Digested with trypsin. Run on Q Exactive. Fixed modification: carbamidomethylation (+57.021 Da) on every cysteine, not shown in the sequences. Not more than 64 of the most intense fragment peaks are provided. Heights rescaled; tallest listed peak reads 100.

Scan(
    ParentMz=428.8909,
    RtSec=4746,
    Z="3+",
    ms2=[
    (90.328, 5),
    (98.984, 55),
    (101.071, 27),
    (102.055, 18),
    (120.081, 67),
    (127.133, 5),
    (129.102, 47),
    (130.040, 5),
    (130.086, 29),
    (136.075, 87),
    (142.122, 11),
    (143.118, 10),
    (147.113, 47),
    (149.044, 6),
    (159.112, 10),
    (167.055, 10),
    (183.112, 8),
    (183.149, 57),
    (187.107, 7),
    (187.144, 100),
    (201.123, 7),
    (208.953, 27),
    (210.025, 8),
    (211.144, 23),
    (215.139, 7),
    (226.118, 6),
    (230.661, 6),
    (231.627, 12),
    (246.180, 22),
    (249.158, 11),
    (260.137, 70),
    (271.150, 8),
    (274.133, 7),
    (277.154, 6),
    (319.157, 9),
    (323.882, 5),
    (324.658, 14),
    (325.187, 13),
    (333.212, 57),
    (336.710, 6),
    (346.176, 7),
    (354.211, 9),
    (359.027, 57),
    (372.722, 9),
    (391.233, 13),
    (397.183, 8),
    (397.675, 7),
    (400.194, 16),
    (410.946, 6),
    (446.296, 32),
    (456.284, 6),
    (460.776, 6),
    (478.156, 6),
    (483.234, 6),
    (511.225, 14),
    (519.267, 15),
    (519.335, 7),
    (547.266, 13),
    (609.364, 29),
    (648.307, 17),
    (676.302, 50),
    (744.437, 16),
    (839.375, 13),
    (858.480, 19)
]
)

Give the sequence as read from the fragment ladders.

A precursor at m/z 428.8909 with charge 3+ means a neutral mass of 1283.651 Da.

y ladder as read from the C-terminus, with water plus a proton (19.018) as the base:
y1 147.113: +128.095 = K
y2 246.180: +99.067 = V
y3 333.212: +87.032 = S
y4 446.296: +113.084 = L/I
y5 609.364: +163.068 = Y
What remains between the final y ion and the whole peptide (MH+)? 675.29 = a stretch of undetermined residues

b ions in order from the N-terminus, measured from a proton (1.007):
b ion 271.150: +270.143 = a gap, perhaps N + R
b ion 400.194: +129.044 = E
b ion 547.266: +147.072 = F
b ion 676.302: +129.036 = E
b ion 839.375: +163.073 = Y

Combined: {270.143}EFEYLSVK. These steps give only the mass of each gap. Mass does not tell L from I, so L stands for either.

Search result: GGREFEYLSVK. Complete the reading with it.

- GGR: calculated 270.144, observed 270.143
Its calculated mass is 1283.651 Da, and the precursor gives 1283.651.

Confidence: 0.99
Fragment annotation:
m/z 147.113: y1
m/z 246.180: y2
m/z 333.212: y3
m/z 446.296: y4
m/z 609.364: y5
m/z 271.150: b3
m/z 400.194: b4
m/z 547.266: b5
m/z 274.133: b5(2+)
m/z 676.302: b6
m/z 839.375: b7
m/z 129.102: y1-18
m/z 130.086: y1-17
m/z 215.139: y4-17(2+)
m/z 519.267: a5
m/z 648.307: a6
m/z 102.055: immonium E
m/z 120.081: immonium F
m/z 136.075: immonium Y